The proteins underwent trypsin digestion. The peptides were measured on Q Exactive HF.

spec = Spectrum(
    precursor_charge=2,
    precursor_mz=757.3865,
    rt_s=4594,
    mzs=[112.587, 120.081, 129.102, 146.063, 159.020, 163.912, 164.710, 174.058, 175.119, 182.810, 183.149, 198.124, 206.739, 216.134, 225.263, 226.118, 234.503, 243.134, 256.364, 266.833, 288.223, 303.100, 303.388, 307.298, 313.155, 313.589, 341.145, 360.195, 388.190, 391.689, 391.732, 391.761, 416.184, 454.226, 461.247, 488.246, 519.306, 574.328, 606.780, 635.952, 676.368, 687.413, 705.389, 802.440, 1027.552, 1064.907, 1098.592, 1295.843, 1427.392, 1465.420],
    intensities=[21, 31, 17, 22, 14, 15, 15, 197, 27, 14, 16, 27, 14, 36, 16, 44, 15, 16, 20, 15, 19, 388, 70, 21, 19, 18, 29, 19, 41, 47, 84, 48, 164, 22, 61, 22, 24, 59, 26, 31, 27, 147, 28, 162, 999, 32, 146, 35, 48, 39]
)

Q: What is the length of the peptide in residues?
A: 13 residues long.

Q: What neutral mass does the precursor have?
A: 1512.758 Da, where the mass equals 2 times (m/z − 1.00728).

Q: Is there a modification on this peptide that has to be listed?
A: Yes, it bears acetylation on the N-terminus.

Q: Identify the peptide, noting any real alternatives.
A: (ac)-MELAPQDLITQGR
Posterior probability: 99%

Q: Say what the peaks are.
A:
mz,ion
175.119,y(1)
360.195,y(3)
461.247,y(4)
574.328,y(5)
687.413,y(6)
802.440,y(7)
1027.552,y(9)
1098.592,y(10)
174.058,b(1)
303.100,b(2)
416.184,b(3)
146.063,a(1)
388.190,a(3)
198.124,int PQ-CO
226.118,int PQ
243.134,int EL
341.145,int PQD
454.226,int PQDL

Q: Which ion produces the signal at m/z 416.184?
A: m/z: 416.184 | Ion: b(3) | Description: the first 3 residues (MEL), charge 1+

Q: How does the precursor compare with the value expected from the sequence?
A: m/z calculated: 757.3876. Resulting error: -1.4 ppm.

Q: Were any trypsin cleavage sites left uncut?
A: No.

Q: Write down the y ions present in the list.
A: y1, y3, y4, y5, y6, y7, y9 and y10.